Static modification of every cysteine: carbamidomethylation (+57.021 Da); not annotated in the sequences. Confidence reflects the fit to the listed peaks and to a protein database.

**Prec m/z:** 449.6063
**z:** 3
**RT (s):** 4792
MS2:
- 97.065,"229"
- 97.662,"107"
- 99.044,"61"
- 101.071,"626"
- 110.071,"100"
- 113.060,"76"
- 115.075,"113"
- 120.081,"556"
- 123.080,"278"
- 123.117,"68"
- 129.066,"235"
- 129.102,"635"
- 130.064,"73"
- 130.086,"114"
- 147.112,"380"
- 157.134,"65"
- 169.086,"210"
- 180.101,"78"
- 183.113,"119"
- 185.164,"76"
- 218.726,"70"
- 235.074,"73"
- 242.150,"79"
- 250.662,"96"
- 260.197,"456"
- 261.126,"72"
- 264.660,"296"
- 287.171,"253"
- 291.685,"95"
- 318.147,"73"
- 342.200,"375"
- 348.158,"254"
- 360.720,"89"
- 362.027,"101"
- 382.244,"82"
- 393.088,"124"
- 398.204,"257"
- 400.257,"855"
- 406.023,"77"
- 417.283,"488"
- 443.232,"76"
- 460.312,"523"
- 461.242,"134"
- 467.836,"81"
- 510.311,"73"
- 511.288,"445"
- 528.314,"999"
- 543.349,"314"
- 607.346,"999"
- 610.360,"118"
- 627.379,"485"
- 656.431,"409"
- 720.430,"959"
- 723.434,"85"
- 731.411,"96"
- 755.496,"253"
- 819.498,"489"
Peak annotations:
mz,ion
147.112,y1 +K
260.197,y2 +L
460.312,y4 +SI
607.346,y5 +M[+15.9949]
720.430,y6 +L
360.720,y6²⁺
819.498,y7 +V
287.171,b3 +KSA
400.257,b4 +L
528.314,b5 +Q
264.660,b5²⁺
627.379,b6 +V
129.102,y1-H2O
130.086,y1-NH3
543.349,y5-CH4SO
656.431,y6-CH4SO
755.496,y7-CH4SO
382.244,b4-H2O
511.288,b5-NH3
610.360,b6-NH3
723.434,b7-NH3
235.074,int. M[+15.9949]S
242.150,int. LQ
261.126,int. LM[+15.9949]
348.158,int. LM[+15.9949]S
461.242,int. LM[+15.9949]SI
101.071,imm(Q)
First choice: KSALQVLM[+15.9949]SILK
Match confidence: 0.99
Chemical formula: C60H111N15O17S
Precursor error: -2.4 ppm
Bond coverage: 8 of 11
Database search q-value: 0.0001
Species: Mus musculus
Order not shown by the fragments: K1-A3, S9-I10

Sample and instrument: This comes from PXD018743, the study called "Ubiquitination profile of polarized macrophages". Sample: Mus musculus. Peptides were generated by digestion with trypsin. The fragmentation method was HCD, and the measurements were made on Q Exactive.